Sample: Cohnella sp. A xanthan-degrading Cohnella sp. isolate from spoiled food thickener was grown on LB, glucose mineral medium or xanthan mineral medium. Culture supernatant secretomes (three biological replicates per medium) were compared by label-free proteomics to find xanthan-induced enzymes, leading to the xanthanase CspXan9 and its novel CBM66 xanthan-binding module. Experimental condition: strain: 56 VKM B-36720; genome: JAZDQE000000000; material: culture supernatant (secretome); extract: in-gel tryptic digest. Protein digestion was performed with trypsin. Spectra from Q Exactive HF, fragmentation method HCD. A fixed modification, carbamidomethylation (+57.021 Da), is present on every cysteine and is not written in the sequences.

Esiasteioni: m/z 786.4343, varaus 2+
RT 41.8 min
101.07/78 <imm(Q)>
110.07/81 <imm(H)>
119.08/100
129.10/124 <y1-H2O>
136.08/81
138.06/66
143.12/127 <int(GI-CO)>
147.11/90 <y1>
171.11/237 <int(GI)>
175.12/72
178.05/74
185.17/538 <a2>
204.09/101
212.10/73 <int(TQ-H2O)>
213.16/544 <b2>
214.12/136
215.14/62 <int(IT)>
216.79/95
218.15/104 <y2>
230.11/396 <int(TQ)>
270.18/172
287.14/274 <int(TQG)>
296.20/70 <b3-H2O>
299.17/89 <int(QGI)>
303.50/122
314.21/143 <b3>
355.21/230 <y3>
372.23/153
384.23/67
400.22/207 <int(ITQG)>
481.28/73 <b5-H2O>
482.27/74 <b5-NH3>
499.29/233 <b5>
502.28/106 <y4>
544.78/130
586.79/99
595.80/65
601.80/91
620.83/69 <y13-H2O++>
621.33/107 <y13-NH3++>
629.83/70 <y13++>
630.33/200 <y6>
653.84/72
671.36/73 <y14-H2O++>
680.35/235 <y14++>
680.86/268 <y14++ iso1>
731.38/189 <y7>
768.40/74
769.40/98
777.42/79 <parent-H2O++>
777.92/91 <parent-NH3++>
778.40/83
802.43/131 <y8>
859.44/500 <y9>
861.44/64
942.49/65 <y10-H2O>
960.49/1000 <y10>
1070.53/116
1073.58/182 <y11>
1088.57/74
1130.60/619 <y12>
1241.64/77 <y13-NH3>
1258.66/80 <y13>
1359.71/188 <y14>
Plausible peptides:
1. VITQGITGATGAFHAK: almost certain, 99%
Elemental formula: C70H114N20O21 | Calculated mass: 1570.8467 Da | Mass error: +4.6 ppm | Explained intensity: 79% | Protein match: Succinate--CoA ligase [ADP-forming] subunit alpha (sucD, A0ABT6THC8) | Protein positions: 11-26 | Precursor neutral mass: 1570.854 Da